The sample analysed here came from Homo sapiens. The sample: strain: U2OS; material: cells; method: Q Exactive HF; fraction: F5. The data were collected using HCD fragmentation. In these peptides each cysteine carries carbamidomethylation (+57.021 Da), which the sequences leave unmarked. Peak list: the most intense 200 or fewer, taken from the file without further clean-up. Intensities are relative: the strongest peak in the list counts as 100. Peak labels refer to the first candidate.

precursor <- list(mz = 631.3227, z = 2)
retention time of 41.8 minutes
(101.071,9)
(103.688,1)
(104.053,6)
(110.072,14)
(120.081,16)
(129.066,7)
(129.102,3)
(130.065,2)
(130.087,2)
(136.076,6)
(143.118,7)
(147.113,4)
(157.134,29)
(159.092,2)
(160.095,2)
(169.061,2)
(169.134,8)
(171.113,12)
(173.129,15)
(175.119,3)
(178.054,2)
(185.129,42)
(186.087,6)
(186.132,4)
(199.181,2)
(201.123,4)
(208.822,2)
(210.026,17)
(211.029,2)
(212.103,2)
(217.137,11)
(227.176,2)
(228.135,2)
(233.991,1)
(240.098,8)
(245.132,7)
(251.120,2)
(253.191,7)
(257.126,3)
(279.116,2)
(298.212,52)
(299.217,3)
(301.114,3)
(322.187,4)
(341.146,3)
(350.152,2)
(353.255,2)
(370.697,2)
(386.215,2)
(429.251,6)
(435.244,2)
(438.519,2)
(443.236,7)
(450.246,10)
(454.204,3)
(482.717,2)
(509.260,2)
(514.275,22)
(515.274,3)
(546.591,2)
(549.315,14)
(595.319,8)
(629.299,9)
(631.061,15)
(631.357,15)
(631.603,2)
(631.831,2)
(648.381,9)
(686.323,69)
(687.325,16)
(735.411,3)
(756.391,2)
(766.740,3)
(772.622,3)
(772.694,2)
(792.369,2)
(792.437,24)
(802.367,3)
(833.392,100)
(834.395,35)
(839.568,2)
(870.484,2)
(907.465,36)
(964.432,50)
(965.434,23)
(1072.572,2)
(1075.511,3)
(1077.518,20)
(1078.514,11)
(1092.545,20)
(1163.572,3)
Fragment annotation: int(AG-CO) (101.07); immonium M (104.05); immonium F (120.08); int(AG) (129.07); a2 (157.13); y1 (175.12); b2 (185.13); int(AGG) (186.09); b2 isotope (186.13); int(LL-CO) (199.18); int(GGP) (212.10); int(LM-CO) (217.14); int(LL) (227.18); int(LM) (245.13); int(MF-CO) (251.12); int(MF) (279.12); b3 (298.21); b3 isotope (299.22); int(GDAG) (301.11); y4 (386.22); b4 (429.25); y5 (443.24); y10++ (482.72); y6 (514.28); y6 isotope (515.27); y7 (629.30); y8 (686.32); y8 isotope (687.33); y9 (833.39); y9 isotope (834.40); y10 (964.43); y10 isotope (965.43); y11 (1077.52); y11 isotope (1078.51)
Likeliest peptide: ALLMFGDAGGGPR
Match probability: 99%
PTMs: none
Chemical formula: C55H88N16O16S
Monoisotopic mass: 1260.6285 Da
Matched intensity: 64%
Organism: Homo sapiens
Observed mass: 1260.631 Da